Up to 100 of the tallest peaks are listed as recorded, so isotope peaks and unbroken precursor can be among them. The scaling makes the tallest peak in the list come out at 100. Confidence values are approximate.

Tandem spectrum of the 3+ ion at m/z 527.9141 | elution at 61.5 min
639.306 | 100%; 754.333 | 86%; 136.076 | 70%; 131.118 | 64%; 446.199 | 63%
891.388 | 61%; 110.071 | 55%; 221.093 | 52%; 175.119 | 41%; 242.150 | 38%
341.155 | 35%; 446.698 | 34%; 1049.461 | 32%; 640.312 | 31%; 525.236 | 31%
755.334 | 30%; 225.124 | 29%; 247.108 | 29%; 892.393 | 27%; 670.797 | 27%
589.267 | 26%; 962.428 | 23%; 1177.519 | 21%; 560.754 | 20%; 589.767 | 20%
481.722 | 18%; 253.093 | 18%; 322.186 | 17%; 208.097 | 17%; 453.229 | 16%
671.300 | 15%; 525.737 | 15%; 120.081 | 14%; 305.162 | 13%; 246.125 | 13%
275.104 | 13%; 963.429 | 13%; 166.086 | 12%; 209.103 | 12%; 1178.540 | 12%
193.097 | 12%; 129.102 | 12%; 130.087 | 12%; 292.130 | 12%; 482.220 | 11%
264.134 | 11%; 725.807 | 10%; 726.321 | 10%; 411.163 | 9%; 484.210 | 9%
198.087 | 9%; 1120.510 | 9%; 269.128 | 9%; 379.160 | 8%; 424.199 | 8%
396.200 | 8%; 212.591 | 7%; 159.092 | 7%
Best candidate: IQYGASAHDWMFR (99%)
Chemical formula: C72H100N20O19S
Calculated mass: 1580.7194 Da
Precursor mass error: +0.7 ppm
Bond coverage: 11 of 12
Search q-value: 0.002
From protein: Branched-chain-amino-acid aminotransferase, mitochondrial (Bcat2, O35855)
Position in protein: 380-392
Species: Mus musculus
Cleavage: one end was not made by the enzyme
Order not fixed by the main ion series: I1-Q2
Explained peaks:
639.306 → y4
754.333 → y5
136.076 → immonium Y
446.199 → y6 2+
891.388 → y6
110.071 → immonium H
221.093 → internal YG
175.119 → y1
242.150 → b2
446.698 → y6 2+ M+1
1049.461 → y8
640.312 → y4 M+1
525.236 → y8 2+
755.334 → y5 M+1
225.124 → b2-NH3
892.393 → y6 M+1
670.797 → y11 2+
589.267 → y10 2+
962.428 → y7
1177.519 → y10
560.754 → y9 2+
589.767 → y10 2+ M+1
481.722 → y7 2+
253.093 → internal HD
322.186 → y2
453.229 → y3
671.300 → y11 2+ M+1
525.737 → y8 2+ M+1
120.081 → immonium F
305.162 → y2-NH3
963.429 → y7 M+1
209.103 → internal AH
193.097 → internal YG-CO
292.130 → internal QY
482.220 → y7 2+ M+1
264.134 → internal QY-CO
726.321 → y12-NH3 2+
411.163 → internal SAHD
1120.510 → y9
379.160 → internal YGAS
159.092 → immonium W

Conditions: Taxonomy: Mus musculus. The study follows how protein lysine acetylation changes during differentiation of mouse 3T3-L1 preadipocytes into mature adipocytes. Cells were sampled at the start of differentiation (day 0), an intermediate stage (day 5) and a terminal stage (day 10) in triplicate, and acetylated peptides were enriched and quantified label-free. Proteins were proteolysed with trypsin. What were the spectra measured on? Q Exactive HF.